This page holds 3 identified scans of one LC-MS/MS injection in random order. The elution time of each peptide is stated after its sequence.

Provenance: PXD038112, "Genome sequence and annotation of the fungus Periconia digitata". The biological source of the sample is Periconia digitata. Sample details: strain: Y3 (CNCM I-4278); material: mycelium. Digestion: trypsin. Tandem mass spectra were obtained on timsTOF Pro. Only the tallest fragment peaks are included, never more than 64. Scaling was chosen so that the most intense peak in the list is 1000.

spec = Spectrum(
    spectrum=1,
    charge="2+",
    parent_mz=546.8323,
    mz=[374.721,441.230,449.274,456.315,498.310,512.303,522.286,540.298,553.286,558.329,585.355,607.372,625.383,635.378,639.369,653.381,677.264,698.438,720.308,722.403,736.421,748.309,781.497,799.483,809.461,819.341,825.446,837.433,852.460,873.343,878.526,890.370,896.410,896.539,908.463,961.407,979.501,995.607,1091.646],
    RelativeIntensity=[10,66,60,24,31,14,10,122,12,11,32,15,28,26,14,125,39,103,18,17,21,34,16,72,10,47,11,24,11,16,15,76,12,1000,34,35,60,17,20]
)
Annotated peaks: 441.230 [internal PTLE], 456.315 [y4], 498.310 [y9(2+)], 540.298 [internal PTLEV], 585.355 [y5], 653.381 [internal PTLEVL], 698.438 [y6], 736.421 [b7], 799.483 [y7], 878.526 [y8-H2O], 896.539 [y8], 995.607 [y9]
Candidate peptides:
- PVPTLEVLPK, very strong
Recorded at 30.1 min

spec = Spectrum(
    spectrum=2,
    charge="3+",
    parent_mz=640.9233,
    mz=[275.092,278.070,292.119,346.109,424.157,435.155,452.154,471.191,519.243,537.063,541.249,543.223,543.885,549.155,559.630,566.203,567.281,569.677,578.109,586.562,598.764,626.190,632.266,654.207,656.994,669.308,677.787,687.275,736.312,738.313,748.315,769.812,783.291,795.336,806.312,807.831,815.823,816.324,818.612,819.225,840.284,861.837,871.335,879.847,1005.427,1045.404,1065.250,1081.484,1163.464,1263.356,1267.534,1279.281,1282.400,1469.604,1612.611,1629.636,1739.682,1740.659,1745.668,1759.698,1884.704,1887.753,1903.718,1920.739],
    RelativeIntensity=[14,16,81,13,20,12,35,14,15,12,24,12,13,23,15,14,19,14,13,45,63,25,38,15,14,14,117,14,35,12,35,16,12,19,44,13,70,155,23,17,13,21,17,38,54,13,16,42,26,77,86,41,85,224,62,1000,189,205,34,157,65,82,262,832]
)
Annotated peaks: 424.157 [a3], 452.154 [b3], 541.249 [y8(2+)], 543.885 [y13(3+)], 598.764 [y9(2+)], 654.207 [b5], 677.787 [y11(2+)], 806.312 [b13(2+)], 840.284 [b7], 1081.484 [y8], 1267.534 [y10], 1469.604 [y12], 1612.611 [y13-NH3], 1629.636 [y13], 1739.682 [y14-H2O], 1740.659 [y14-NH3]
Candidate peptides:
- YQC(cam)DSADC(cam)PRPTC(cam)YK, very strong
Recorded at 10.7 min

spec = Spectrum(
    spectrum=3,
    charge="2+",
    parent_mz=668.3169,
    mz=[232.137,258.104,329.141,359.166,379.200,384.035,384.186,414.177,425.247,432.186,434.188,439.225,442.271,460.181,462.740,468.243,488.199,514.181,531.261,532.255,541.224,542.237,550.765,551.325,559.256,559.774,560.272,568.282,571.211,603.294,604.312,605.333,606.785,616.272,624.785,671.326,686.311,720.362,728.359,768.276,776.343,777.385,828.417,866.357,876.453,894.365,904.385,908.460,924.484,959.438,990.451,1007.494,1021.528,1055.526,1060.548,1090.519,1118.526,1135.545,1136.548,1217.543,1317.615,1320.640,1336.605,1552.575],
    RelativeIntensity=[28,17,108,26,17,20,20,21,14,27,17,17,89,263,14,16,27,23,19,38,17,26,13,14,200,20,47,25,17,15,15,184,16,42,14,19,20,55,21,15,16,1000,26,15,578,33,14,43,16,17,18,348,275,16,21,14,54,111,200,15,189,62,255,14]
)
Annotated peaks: 232.137 [y2], 329.141 [b3], 425.247 [y4-NH3], 432.186 [a4], 442.271 [y4], 460.181 [b4], 542.237 [b5-NH3], 559.256 [b5], 559.774 [y10-NH3(2+)], 568.282 [y10(2+)], 605.333 [y5], 616.272 [b6], 720.362 [y6], 777.385 [y7], 876.453 [y8], 894.365 [b8], 990.451 [y9-NH3], 1007.494 [y9], 1118.526 [y10-NH3], 1135.545 [y10]
Candidate peptides:
- AEQMVGDYPLGR, very strong
Recorded at 23.8 min